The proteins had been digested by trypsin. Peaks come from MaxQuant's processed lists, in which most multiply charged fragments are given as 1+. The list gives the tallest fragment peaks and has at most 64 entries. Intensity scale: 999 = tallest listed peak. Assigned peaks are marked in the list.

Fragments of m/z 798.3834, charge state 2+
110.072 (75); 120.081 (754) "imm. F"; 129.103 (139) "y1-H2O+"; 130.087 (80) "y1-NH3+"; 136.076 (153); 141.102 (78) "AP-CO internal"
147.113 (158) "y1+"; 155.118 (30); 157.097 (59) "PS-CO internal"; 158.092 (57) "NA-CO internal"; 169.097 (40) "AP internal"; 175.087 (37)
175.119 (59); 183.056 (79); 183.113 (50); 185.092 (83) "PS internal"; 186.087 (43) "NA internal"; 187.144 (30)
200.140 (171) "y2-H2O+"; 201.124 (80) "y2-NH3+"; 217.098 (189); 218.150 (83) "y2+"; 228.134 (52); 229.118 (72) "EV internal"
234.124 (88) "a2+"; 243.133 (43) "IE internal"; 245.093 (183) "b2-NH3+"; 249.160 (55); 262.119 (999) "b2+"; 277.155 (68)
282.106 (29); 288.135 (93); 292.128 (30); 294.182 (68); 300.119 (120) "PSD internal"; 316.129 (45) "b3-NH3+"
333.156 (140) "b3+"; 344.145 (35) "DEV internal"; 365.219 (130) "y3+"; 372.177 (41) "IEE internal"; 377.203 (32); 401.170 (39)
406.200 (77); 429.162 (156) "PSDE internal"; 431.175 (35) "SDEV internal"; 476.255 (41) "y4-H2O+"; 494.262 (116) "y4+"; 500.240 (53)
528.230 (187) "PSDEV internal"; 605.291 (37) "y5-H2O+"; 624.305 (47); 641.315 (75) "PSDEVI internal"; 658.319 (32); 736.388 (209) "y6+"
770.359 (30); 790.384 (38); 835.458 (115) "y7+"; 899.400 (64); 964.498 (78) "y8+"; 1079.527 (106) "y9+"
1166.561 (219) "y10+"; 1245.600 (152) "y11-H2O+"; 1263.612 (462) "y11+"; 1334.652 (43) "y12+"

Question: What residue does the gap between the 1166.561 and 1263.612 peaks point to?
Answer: The peaks are 97.051 apart, matching proline (P) with residue mass 97.053.

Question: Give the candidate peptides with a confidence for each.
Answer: FNAPSDEVIEEFAK, 99%

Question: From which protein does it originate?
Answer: Inhibitor of Bruton tyrosine kinase (LOC118266349, A0A9R0DPP0, Spodoptera frugiperda), residues 924 to 937 (other genes whose proteins hold it: 1).

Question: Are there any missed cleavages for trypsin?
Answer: It has none.

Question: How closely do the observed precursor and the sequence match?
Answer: +0.5 ppm, based on a calculated m/z of 798.3830.